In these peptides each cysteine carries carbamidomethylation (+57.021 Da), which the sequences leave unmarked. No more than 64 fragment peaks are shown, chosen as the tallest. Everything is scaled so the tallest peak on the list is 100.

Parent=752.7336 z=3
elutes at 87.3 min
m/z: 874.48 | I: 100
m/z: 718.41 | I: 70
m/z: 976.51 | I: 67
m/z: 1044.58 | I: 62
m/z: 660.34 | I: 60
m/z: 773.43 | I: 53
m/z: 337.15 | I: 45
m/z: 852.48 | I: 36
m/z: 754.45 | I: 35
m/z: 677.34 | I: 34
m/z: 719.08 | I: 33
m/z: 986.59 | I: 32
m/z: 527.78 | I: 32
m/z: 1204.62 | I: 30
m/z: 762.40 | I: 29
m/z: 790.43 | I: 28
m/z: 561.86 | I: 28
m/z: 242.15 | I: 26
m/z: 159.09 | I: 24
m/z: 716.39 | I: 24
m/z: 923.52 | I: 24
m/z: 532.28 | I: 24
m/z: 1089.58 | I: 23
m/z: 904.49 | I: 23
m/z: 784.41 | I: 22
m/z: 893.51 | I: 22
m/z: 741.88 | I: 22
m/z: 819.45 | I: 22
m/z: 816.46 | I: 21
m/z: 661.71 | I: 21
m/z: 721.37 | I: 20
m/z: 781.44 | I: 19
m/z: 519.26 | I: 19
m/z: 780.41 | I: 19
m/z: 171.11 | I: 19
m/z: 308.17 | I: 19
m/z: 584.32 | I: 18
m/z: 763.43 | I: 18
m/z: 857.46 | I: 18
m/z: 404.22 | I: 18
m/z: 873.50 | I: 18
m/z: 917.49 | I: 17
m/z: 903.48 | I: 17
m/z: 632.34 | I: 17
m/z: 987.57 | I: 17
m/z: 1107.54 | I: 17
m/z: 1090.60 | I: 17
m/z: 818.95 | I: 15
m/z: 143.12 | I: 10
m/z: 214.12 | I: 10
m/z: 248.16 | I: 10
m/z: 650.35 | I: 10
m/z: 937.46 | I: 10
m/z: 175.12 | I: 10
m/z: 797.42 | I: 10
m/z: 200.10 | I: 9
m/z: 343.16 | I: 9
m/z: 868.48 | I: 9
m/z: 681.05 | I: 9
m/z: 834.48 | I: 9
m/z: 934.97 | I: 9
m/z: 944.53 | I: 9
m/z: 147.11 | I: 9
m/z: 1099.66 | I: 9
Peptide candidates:
1) EPQLSLLAAQCGLTLQQTQR isolated at M+1 - 0.90
Formula: C95H163N29O32S
Matched intensity: 36%
Bonds covered: 12 of 19
Protein: Ceramide synthase 4 (CERS4, Q9HA82)
Organism: Homo sapiens
Residues whose order the peaks leave open: E1-L7, T18-Q19
Fragment ions:
mz,ion
175.12,y1
337.15,b3-H2O
404.22,y3
532.28,y4
650.35,b6-H2O
660.34,y5
763.43,b7-H2O
773.43,y6
781.44,b7
834.48,b8-H2O
852.48,b8
857.46,y7-NH3
874.48,y7
923.52,b9
987.57,y8
1044.58,y9
1204.62,y10

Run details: Sample species: Homo sapiens. The sample: strain: NB4; material: cells; medium: RPMI-1640; method: label-free nanoLC-MS/MS, Q Exactive, Top10 HCD. Protease: trypsin. Fragmentation = HCD.